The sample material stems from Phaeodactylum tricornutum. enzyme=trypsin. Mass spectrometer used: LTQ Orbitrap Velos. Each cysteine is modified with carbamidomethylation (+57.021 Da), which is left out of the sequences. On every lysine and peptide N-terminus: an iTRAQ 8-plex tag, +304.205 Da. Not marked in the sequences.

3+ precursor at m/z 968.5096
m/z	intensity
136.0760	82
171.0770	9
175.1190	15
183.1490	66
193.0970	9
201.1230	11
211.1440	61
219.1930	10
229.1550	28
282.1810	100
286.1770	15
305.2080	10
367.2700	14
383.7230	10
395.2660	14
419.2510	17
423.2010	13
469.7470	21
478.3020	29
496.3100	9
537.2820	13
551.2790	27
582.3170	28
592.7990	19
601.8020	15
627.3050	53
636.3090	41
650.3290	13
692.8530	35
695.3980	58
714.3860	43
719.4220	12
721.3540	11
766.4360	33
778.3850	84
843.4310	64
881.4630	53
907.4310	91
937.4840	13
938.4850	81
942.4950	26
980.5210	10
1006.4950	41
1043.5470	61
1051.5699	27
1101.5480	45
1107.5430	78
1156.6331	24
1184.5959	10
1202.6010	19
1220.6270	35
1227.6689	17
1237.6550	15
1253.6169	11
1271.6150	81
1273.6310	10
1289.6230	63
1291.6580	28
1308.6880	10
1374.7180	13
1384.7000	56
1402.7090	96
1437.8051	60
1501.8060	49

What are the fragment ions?
imm. Y = 136.0760; y1 = 175.1190; internal-LP-28 = 183.1490; internal-SL = 201.1230; internal-LP = 211.1440; internal-PIA = 282.1810; internal-AIT = 286.1770; internal-LPIA = 395.2660; b1 = 419.2510; y3 = 423.2010; internal-PIAIT = 496.3100; b2 = 582.3170; y5 = 650.3290; b3 = 695.3980; y7-64 = 714.3860; b4 = 766.4360; y7 = 778.3850; y8-64 = 843.4310; b5 = 881.4630; y8 = 907.4310; b6 = 938.4850; y9-64 = 942.4950; y9 = 1006.4950; y10-64 = 1043.5470; b7 = 1101.5480; y10 = 1107.5430; y11-64 = 1156.6331; b8-18 = 1184.5959; b8 = 1202.6010; y11 = 1220.6270; y12-64 = 1227.6689; b9-18 = 1271.6150; b9 = 1289.6230; y12 = 1291.6580; a10 = 1374.7180; b10-18 = 1384.7000; b10 = 1402.7090; y14-64 = 1437.8051; y14 = 1501.8060

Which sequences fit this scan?
NYLAN(+0.98)GYTSLPIAITVEGANIM(+15.99)TR
Match confidence: high

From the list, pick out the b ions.
b1, b2, b3, b4, b5, b6, b7, b8, b9 and b10.

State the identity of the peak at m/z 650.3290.
What appears at m/z 650.3290 is y5, namely the last 5 residues (NIMTR), charge 1+.

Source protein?
Acyl-coenzyme A dehydrogenase (PHATRDRAFT_11014, B7FTR6), residues 424 to 447.

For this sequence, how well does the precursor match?
The theoretical m/z is 968.5090, which gives an error of +0.6 ppm.